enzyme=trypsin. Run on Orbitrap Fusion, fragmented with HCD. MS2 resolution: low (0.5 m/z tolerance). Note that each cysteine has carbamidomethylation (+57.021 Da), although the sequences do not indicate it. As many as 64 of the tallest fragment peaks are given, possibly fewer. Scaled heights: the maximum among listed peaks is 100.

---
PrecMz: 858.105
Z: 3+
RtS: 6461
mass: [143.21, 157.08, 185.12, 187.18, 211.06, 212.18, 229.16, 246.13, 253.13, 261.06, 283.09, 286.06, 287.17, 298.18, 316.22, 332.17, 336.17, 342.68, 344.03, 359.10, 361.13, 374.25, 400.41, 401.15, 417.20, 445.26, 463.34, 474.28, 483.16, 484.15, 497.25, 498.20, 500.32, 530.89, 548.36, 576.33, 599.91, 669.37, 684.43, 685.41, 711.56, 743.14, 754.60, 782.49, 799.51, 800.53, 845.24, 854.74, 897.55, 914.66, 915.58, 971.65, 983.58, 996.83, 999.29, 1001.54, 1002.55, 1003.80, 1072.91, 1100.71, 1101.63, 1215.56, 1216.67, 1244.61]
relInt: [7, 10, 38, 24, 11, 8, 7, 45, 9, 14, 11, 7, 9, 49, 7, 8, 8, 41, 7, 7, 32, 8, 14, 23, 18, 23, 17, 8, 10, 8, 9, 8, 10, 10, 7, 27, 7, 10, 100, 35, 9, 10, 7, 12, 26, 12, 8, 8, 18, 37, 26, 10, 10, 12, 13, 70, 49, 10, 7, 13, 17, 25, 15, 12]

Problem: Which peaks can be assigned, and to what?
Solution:
684.43: y6
1001.54: y9
298.18: b3
1002.55: y9 13C
246.13: y2
342.68: y6++
185.12: b2
685.41: y6 13C
361.13: y3
576.33: b5
799.51: y7
1215.56: y11
445.26: b4
1216.67: y11 13C
400.41: y7++
999.29: y19++
1244.61: b12
782.49: y7-NH3
800.53: y7 13C
971.65: b9
157.08: y1-H2O or a2
983.58: y9-H2O
474.28: y4
229.16: y2-NH3
548.36: a5

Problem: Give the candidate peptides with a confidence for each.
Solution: ALLFMPNALTDGIDVSDDPLIDAR - high, 99%

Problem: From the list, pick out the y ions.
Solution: y2, y3, y4, y6, y7, y9, y11 and y19.

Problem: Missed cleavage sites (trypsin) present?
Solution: The peptide contains none.